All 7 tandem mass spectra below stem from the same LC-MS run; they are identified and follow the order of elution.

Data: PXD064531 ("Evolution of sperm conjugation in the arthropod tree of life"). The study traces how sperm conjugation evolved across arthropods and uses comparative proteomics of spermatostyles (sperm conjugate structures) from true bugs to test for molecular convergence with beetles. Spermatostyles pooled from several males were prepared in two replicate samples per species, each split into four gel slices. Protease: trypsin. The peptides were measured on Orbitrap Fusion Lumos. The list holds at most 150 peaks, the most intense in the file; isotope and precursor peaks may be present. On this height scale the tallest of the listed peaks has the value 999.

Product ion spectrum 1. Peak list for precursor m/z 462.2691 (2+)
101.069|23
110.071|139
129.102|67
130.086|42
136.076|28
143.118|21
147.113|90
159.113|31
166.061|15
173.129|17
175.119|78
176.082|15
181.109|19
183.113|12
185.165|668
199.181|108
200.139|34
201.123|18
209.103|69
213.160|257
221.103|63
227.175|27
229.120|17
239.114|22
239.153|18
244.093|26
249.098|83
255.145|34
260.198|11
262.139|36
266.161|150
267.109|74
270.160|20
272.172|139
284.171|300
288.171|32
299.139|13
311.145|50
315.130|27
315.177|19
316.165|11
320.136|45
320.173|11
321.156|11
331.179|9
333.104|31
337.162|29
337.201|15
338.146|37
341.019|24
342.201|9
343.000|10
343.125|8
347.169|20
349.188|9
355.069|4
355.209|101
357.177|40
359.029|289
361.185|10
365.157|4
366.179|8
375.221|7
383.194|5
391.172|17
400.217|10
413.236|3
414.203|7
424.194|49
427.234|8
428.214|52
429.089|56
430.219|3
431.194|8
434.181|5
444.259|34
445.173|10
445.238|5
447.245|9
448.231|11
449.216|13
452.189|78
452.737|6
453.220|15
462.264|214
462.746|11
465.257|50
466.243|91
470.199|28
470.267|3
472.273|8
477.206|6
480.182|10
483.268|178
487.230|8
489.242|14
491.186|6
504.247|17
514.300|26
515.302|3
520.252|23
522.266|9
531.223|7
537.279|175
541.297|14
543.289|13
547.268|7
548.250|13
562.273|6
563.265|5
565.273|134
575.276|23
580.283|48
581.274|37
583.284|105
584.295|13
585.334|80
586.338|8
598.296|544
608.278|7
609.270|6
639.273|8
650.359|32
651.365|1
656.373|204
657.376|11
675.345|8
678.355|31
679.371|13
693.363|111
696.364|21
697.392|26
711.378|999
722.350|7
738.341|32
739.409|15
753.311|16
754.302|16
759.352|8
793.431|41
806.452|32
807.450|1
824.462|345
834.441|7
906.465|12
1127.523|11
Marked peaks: 147.113 y1; 284.171 y2; 355.209 y3; 483.268 y4; 598.296 y5; 711.378 y6; 824.462 y7; 213.160 b2; 129.102 y1-18; 130.086 y1-17; 266.161 y2-18; 337.201 y3-18; 465.257 y4-18; 466.243 y4-17; 580.283 y5-18; 581.274 y5-17; 693.363 y6-18; 806.452 y7-18; 185.165 a2; 181.109 AH-28 internal; 199.181 LI-28 internal; 201.123 ID-28 internal; 209.103 AH internal; 227.175 LI internal; 229.120 ID internal; 244.093 DQ internal; 315.130 DQA internal; 337.162 QAH internal; 342.201 LID internal; 357.177 IDQ internal; 428.214 IDQA internal; 452.189 DQAH internal; 110.071 Imm-H; 807.450 y7-18 M+1
First choice: VLIDQAHK
Estimated probability: 99%
Runners-up: none
Molecular formula: C41H70N12O12
Error: +0.0 ppm
Cleavages seen: 7 of 7
Protein: AAA+ ATPase domain-containing protein (g.14265, A0A1B6FTN4)
Residues whose order the peaks leave open: none
Apparently also in the isolation window: EHAALEPR/2 at m/z 461.74, with 175.119 y1; 267.109 b2; 272.172 y2; 338.146 b3; 514.300 y4; 522.266 b5; 585.334 y5; 656.373 y6; 793.431 y7

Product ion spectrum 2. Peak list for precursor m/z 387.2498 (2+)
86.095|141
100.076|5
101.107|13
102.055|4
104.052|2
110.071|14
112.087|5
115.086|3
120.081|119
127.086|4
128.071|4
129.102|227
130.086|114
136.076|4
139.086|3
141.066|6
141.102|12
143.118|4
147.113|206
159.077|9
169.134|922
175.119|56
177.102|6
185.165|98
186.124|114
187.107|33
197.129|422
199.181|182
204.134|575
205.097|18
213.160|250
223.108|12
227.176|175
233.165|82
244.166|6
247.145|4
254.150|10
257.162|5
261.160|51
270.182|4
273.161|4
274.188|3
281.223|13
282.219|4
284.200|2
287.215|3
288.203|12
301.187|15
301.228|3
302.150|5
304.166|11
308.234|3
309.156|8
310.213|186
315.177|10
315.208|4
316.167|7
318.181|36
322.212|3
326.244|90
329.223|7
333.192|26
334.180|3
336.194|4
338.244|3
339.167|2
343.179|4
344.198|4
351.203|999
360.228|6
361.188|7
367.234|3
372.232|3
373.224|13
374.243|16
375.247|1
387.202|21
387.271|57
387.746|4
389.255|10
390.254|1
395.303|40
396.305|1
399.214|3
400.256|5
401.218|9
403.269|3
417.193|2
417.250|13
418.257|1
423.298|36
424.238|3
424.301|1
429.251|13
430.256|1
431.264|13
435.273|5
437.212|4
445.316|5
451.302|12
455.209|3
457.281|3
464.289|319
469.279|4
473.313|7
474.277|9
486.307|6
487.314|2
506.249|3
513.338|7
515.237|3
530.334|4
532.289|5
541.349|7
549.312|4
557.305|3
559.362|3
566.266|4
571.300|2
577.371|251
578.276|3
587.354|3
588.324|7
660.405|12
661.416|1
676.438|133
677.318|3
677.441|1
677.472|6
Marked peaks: 147.113 y1; 204.134 y2; 351.203 y3; 464.289 y4; 577.371 y5; 676.438 y6; 197.129 b2; 310.213 b3; 423.298 b4; 129.102 y1-18; 130.086 y1-17; 186.124 y2-18; 187.107 y2-17; 333.192 y3-18; 334.180 y3-17; 169.134 a2; 282.219 a3; 395.303 a4; 177.102 FG-28 internal; 185.165 VI-28 internal; 199.181 II-28 internal; 205.097 FG internal; 213.160 VI internal; 227.176 II internal; 233.165 IF-28 internal; 261.160 IF internal; 318.181 IFG internal; 326.244 VII internal; 374.243 IIF internal; 431.264 IIFG internal; 473.313 VIIF internal; 86.095 Imm-L/I; 101.107 Imm-K; 120.081 Imm-F; 375.247 IIF internal M+1; 396.305 a4 M+1; 424.301 b4 M+1; 677.441 y6 M+1
First choice: PVIIFGK
Estimated probability: 90%
Runners-up: none
Molecular formula: C39H64N8O8
Error: +0.4 ppm
Cleavages seen: 6 of 6
Residues whose order the peaks leave open: none

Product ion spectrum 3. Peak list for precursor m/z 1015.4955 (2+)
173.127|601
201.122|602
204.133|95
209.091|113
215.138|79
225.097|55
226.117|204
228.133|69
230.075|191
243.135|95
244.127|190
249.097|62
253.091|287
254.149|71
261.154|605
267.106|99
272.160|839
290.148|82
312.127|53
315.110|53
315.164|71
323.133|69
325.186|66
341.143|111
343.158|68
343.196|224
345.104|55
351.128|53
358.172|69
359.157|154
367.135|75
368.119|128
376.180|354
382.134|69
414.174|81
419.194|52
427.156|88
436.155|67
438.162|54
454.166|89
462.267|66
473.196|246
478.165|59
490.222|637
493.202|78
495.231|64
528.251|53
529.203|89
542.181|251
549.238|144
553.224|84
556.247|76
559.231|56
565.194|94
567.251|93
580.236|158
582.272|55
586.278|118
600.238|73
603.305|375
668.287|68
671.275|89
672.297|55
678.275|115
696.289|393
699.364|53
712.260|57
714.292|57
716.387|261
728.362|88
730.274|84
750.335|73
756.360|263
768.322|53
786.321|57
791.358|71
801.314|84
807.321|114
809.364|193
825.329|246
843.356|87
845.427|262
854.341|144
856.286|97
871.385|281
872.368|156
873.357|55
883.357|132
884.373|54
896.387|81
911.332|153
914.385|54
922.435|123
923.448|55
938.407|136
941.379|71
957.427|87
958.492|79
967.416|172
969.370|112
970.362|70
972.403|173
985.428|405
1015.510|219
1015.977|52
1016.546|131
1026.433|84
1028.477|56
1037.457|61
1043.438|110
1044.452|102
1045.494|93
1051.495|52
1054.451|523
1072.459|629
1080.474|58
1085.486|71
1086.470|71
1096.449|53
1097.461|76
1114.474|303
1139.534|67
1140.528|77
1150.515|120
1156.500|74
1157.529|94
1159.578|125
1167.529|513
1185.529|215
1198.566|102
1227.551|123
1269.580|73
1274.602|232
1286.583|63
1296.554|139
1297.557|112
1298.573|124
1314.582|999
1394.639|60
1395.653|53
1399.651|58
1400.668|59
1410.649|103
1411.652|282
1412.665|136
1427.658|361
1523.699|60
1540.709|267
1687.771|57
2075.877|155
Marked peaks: 261.154 y2; 376.180 y3; 490.222 y4; 603.305 y5; 716.387 y6; 845.427 y7; 1159.578 y10; 1274.602 y11; 1411.652 y12; 1540.709 y13; 1687.771 y14; 201.122 b2; 272.160 b3; 343.196 b4; 756.360 b7; 871.385 b8; 985.428 b9; 1072.459 b10; 1185.529 b11; 1314.582 b12; 1427.658 b13; 244.127 y2-17; 358.172 y3-18; 359.157 y3-17; 473.196 y4-17; 586.278 y5-17; 699.364 y6-17; 1394.639 y12-17; 254.149 b3-18; 325.186 b4-18; 967.416 b9-18; 1054.451 b10-18; 1167.529 b11-18; 1410.649 b13-17; 173.127 a2; 728.362 a7; 1286.583 a12; 225.097 HD-28 internal; 228.133 LN internal; 230.075 DN internal; 249.097 EH-18 internal; 253.091 HD internal; 267.106 EH internal; 290.148 AAF internal; 315.164 NSI internal; 343.158 LND internal; 367.135 HDN internal; 382.134 EHD internal; 414.174 FEH internal; 454.166 HDNS internal; 529.203 FEHD internal; 1395.653 y12-17 M+1; 1412.665 y12 M+1
First choice: SIAAFEHDNSIELLNDNK
Estimated probability: 99%
Runners-up: none
Molecular formula: C87H136N24O32
Error: +0.6 ppm
Cleavages seen: 15 of 17
Residues whose order the peaks leave open: S1-I2, N17-K18

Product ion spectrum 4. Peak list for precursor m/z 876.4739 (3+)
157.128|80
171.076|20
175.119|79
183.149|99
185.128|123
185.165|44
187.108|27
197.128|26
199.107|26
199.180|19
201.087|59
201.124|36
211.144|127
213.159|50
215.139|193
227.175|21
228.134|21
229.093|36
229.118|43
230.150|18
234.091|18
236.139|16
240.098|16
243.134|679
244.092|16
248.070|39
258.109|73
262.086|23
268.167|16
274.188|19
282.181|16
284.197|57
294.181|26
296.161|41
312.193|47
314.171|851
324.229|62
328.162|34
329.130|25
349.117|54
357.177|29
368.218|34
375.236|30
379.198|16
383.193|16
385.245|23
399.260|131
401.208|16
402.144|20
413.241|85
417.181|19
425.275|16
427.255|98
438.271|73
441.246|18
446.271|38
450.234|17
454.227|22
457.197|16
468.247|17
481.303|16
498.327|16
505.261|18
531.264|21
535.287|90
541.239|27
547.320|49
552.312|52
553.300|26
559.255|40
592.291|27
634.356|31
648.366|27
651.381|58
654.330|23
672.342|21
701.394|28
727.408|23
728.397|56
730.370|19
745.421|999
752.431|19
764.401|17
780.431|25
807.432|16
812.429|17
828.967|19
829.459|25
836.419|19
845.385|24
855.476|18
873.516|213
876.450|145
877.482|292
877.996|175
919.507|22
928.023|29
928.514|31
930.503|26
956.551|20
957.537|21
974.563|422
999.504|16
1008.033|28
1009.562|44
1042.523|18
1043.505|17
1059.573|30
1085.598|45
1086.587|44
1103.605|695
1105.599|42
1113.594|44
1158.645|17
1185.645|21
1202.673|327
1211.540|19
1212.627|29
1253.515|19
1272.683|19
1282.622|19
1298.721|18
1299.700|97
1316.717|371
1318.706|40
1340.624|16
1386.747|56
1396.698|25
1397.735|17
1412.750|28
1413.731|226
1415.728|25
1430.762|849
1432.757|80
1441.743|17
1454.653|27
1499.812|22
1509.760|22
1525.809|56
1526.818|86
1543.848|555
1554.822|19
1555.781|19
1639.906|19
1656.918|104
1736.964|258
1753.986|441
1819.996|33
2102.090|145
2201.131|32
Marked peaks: 175.119 y1; 274.188 y2; 375.236 y3; 446.271 y4; 547.320 y5; 648.366 y6; 745.421 y7; 873.516 y8; 974.563 y9; 1103.605 y10; 1202.673 y11; 1316.717 y12; 1430.762 y13; 1543.848 y14; 1656.918 y15; 828.967 y15(2+); 1753.986 y16; 928.023 y17(2+); 1008.033 y18(2+); 2102.090 y19; 243.134 b2; 314.171 b3; 427.255 b4; 727.408 y7-18; 728.397 y7-17; 956.551 y9-18; 957.537 y9-17; 1085.598 y10-18; 1086.587 y10-17; 1185.645 y11-17; 1299.700 y12-17; 1412.750 y13-18; 1413.731 y13-17; 1526.818 y14-17; 1639.906 y15-17; 1736.964 y16-17; 919.507 y17-17(2+); 296.161 b3-18; 215.139 a2; 399.260 a4; 183.149 PL-28 internal; 185.128 AL internal; 185.165 LV-28 internal; 187.108 VS internal; 199.107 TP internal; 199.180 LL-28 internal; 201.087 EA internal; 201.124 TV internal; 211.144 PL internal; 213.159 LV internal; 227.175 LL internal; 228.134 LN internal; 229.093 NN internal; 229.118 VE internal; 230.150 TK internal; 234.091 C[Carbamidomethyl]T-28 internal; 248.070 SC[Carbamidomethyl] internal; 262.086 C[Carbamidomethyl]T internal; 284.197 ALV internal; 294.181 TPL-18 internal; 312.193 TPL internal; 324.229 PLL internal; 328.162 NNV internal; 349.117 SC[Carbamidomethyl]T internal; 413.241 EALV internal; 425.275 TPLL internal; 438.271 PLLN internal; 441.246 LNNV internal; 552.312 PLLNN internal; 651.381 PLLNNV internal
First choice: LEALVSC[Carbamidomethyl]TPLLNNVETKPTTATVR
Estimated probability: 99%
Runners-up: none
Molecular formula: C113H195N31O38S
Error: -0.1 ppm
Cleavages seen: 22 of 23
Residues whose order the peaks leave open: L1-E2

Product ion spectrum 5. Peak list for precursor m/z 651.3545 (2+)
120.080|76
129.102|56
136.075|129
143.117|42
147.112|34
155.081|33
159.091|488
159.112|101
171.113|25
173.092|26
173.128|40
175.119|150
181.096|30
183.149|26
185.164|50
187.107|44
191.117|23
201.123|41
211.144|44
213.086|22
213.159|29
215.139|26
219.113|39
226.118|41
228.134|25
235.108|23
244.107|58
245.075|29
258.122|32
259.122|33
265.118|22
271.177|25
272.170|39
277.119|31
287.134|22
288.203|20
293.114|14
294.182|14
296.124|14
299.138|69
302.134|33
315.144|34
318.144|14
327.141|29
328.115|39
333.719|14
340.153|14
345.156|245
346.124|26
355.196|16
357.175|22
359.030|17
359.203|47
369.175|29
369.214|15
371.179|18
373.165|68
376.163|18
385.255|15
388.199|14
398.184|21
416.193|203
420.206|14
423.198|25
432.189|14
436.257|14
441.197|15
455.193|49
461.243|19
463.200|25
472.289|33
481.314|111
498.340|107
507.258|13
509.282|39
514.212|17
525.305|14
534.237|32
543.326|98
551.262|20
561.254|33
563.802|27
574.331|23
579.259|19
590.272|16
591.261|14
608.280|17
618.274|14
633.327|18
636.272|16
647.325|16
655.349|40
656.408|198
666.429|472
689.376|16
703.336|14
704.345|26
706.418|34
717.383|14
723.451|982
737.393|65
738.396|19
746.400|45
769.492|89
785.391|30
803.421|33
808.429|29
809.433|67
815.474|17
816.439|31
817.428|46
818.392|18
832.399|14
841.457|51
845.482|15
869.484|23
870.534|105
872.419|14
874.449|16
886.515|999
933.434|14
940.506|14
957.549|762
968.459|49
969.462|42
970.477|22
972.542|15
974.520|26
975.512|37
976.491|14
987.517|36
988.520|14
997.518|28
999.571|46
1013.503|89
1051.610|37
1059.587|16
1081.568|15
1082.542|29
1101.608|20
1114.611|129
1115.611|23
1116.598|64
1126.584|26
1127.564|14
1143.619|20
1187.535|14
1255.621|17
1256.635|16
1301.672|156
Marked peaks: 175.119 y1; 288.203 y2; 498.340 y4; 666.429 y6; 333.719 y6(2+); 723.451 y7; 886.515 y8; 957.549 y9; 345.156 b3; 416.193 b4; 579.259 b5; 636.272 b6; 271.177 y2-17; 481.314 y4-17; 706.418 y7-17; 869.484 y8-17; 563.802 y10-17(2+); 327.141 b3-18; 398.184 b4-18; 388.199 a4; 551.262 a5; 608.280 a6; 155.081 GP internal; 183.149 PL-28 internal; 211.144 PL internal; 226.118 GPA internal; 235.108 AY internal; 244.107 GW internal; 258.122 WA internal; 315.144 GWA internal; 318.144 YGP internal; 136.075 Imm-Y; 159.091 Imm-W
First choice: TGWAYGPAPLIR
Estimated probability: 99%
Runners-up: none
Molecular formula: C62H92N16O15
Error: +1.3 ppm
Cleavages seen: 7 of 11
Protein: kynurenine--oxoglutarate transaminase (g.38060, A0A1B6FZW8)
Residues whose order the peaks leave open: T1-W3, P7-A8, P9-L10
Apparently also in the isolation window: SVDETILASLPR/2 at m/z 650.86, with 187.107 b2; 272.170 y2; 302.134 b3; 385.255 y3; 472.289 y4; 543.326 y5; 656.408 y6; 769.492 y7; 1114.611 y10

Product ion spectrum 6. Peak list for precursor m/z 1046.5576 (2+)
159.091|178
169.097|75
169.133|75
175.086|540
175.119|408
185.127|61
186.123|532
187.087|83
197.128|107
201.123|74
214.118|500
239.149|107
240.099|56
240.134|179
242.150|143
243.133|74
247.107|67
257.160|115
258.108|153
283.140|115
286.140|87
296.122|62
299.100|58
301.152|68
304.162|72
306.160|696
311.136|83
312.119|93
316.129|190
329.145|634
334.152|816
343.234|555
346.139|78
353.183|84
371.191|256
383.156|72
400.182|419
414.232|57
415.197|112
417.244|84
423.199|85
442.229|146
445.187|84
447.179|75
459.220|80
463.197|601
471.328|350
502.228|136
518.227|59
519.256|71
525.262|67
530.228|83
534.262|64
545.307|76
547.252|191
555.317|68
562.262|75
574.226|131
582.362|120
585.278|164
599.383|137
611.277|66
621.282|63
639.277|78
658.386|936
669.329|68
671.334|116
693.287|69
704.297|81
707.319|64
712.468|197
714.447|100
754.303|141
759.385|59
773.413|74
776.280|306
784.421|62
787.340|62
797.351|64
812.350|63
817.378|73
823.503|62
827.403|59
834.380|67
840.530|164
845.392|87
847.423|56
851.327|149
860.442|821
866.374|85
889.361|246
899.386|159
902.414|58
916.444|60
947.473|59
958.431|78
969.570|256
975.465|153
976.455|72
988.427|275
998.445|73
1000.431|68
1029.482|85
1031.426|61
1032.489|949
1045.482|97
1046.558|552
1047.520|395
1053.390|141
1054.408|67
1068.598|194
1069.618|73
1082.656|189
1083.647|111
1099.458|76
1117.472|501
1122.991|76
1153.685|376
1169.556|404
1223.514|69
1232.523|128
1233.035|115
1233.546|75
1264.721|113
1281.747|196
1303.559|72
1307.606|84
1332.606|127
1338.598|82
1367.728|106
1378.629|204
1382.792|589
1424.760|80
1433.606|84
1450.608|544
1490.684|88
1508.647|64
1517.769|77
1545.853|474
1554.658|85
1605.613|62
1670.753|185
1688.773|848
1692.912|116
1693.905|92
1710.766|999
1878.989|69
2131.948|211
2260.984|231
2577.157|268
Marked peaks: 343.234 y3; 471.328 y4; 599.383 y5; 712.468 y6; 840.530 y7; 969.570 y8; 1082.656 y9; 1153.685 y10; 1281.747 y11; 1382.792 y12; 1545.853 y13; 1692.912 y14; 1878.989 y16; 214.118 b2; 329.145 b3; 400.182 b4; 547.252 b5; 582.362 y5-17; 823.503 y7-17; 1264.721 y11-17; 311.136 b3-18; 312.119 b3-17; 383.156 b4-17; 530.228 b5-17; 693.287 b6-17; 186.123 a2; 301.152 a3; 519.256 a5; 1046.558 p(2+); 286.140 VDA internal; 353.183 LEQ-18 internal; 371.191 LEQ internal; 414.232 TQAL internal; 442.229 QALE internal; 1693.905 y14 M+1
First choice: NVDAFYTQALEQIQKPVK
Estimated probability: 99%
Runners-up: none
Molecular formula: C95H150N24O29
Error: +0.3 ppm
Cleavages seen: 14 of 17
Protein: Cilia- and flagella-associated protein 91 (g.29663, A0A1B6FAT7)
Residues whose order the peaks leave open: N1-V2, P16-K18

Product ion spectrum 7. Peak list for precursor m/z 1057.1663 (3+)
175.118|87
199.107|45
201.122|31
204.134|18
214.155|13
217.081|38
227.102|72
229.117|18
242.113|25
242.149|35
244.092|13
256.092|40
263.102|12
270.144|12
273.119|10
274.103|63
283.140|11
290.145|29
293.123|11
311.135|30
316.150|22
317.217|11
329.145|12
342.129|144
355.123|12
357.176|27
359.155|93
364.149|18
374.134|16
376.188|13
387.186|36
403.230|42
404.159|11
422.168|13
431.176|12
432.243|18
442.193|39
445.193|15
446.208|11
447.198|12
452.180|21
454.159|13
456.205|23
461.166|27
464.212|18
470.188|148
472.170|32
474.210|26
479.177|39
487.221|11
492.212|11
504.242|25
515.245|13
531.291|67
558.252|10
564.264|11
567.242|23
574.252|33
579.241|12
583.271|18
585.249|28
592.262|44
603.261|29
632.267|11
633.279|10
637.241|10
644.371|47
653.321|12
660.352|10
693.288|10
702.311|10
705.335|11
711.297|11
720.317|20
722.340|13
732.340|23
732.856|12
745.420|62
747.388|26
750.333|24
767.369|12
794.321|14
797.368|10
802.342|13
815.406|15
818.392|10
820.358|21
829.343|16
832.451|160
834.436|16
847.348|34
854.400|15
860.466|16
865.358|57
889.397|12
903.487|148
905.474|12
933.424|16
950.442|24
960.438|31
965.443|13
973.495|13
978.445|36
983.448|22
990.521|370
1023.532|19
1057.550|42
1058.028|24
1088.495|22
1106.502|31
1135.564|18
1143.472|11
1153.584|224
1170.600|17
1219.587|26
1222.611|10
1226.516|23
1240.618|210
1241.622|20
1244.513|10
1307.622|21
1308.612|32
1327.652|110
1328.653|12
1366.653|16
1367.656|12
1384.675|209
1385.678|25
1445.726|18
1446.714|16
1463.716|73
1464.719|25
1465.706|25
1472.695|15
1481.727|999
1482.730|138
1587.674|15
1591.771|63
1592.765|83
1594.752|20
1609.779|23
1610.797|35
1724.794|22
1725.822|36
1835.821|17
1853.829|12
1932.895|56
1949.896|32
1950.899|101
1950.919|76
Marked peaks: 175.118 y1; 290.145 y2; 403.230 y3; 531.291 y4; 644.371 y5; 745.420 y6; 832.451 y7; 903.487 y8; 990.521 y9; 1153.584 y10; 1240.618 y11; 1327.652 y12; 1384.675 y13; 1481.727 y14; 1609.779 y15; 1724.794 y16; 1853.829 y17; 1950.899 y18; 274.103 b3; 387.186 b4; 603.261 b6; 750.333 b7; 865.358 b8; 978.445 b9; 1106.502 b10; 1219.587 b11; 273.119 y2-17; 973.495 y9-17; 1135.564 y10-18; 1222.611 y11-18; 1366.653 y13-18; 1463.716 y14-18; 732.856 y14-17(2+); 1591.771 y15-18; 1592.765 y15-17; 854.400 y16-17(2+); 1835.821 y17-18; 1932.895 y18-18; 256.092 b3-18; 456.205 b5-18; 585.249 b6-18; 847.348 b8-18; 960.438 b9-18; 1088.495 b10-18; 722.340 a7; 950.442 a9; 199.107 PE-28 internal; 201.122 IS internal; 214.155 LQ-28 internal; 217.081 SE internal; 227.102 PE internal; 229.117 DI internal; 242.113 PGS internal; 242.149 LQ internal; 244.092 DQ internal; 263.102 FD internal; 283.140 QPG internal; 316.150 SDI internal; 329.145 PGSS internal; 342.129 PED internal; 357.176 DLQ internal; 364.149 SEF internal; 376.188 FDL internal; 445.193 DISE internal; 470.188 PEDQ internal; 479.177 SEFD internal; 492.212 PGSSY internal; 504.242 FDLQ internal; 567.242 PEDQP internal; 579.241 PGSSYS internal; 1241.622 y11 M+1; 1328.653 y12 M+1; 1367.656 y13-18 M+1; 1385.678 y13 M+1; 1464.719 y14-18 M+1; 1482.730 y14 M+1
First choice: ASDISEFDLQIPEDQPGSSYSASTLQIDR
Estimated probability: 99%
Runners-up: none
Molecular formula: C135H209N35O53
Error: +1.1 ppm
Cleavages seen: 25 of 28
Protein: Vps16 N-terminal domain-containing protein (g.23180, A0A1B6G3L0)
Residues whose order the peaks leave open: A1-D3, S5-E6